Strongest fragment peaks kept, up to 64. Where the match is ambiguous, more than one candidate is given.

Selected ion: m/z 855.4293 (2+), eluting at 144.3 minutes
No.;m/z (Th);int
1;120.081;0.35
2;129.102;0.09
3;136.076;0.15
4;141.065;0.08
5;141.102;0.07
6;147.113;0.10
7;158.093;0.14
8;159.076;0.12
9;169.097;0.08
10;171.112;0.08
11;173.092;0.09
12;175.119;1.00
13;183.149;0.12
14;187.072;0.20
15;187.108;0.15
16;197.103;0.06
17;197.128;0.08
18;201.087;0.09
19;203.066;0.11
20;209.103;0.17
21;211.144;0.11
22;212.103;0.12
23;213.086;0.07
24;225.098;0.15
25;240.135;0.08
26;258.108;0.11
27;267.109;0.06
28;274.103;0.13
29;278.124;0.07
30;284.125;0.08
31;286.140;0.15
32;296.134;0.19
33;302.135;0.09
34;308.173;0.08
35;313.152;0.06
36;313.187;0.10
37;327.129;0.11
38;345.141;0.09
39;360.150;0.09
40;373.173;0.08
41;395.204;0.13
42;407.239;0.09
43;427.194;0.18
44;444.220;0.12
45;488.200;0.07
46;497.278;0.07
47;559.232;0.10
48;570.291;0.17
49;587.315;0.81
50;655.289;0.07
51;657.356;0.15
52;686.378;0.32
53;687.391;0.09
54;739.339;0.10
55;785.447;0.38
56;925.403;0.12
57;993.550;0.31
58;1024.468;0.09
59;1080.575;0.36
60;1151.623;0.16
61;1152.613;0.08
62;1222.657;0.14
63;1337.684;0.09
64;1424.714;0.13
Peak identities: 175.119 = y1 | 587.315 = y5 | 785.447 = y7 | 1080.575 = y10 | 686.378 = y6 | 993.550 = y9 | 187.072 = b2 | 296.134 = int ASH | 570.291 = y5-17 | 209.103 = int HA | 1151.623 = y11 | 225.098 = int SH | 187.108 = int VS | 286.140 = b3 | 158.093 = y1-17 | 1222.657 = y12 | 274.103 = int SDA | 1424.714 = y14 | 395.204 = int SHAV | 183.149 = int PL-28 | 159.076 = a2 | 925.403 = b10 | 203.066 = int SD | 211.144 = int PL | 258.108 = int DAA | 559.232 = b6 | 345.141 = int SDAA | 302.135 = int DVS | 407.239 = int HAVV | 1337.684 = y13 | 360.150 = y3-17 | 1024.468 = b11 | 169.097 = int VS-18 | 171.112 = int AV | 197.128 = int VP | 284.125 = int DVS-18 | 308.173 = int HAV | 373.173 = b4 | 278.124 = int ASH-18 | 497.278 = y9(2+) | 488.200 = b5 | 197.103 = int SH-28
Top hit: ADVSDAASHAVVPLSDR, near certain, 99%
Modified residues: none | Chemical formula: C71H116N22O27 | Monoisotopic mass: 1708.8380 Da | Mass error: +3.5 ppm | Bond coverage: 11 of 16 | Source protein: Radial spoke protein 10 (CHLRE_16g690450v5, A0A2K3CU78) | Location: 653-669 | Organism: Chlamydomonas reinhardtii | Termini: one end was not made by the enzyme

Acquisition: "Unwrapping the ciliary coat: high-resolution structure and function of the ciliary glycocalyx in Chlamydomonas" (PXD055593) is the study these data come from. The analysed material came from Chlamydomonas reinhardtii. Sample conditions: strain: M32; genotype: wild type; material: isolated cilia. The digesting enzyme was trypsin. The spectra come from Q Exactive HF, and fragmentation was by HCD.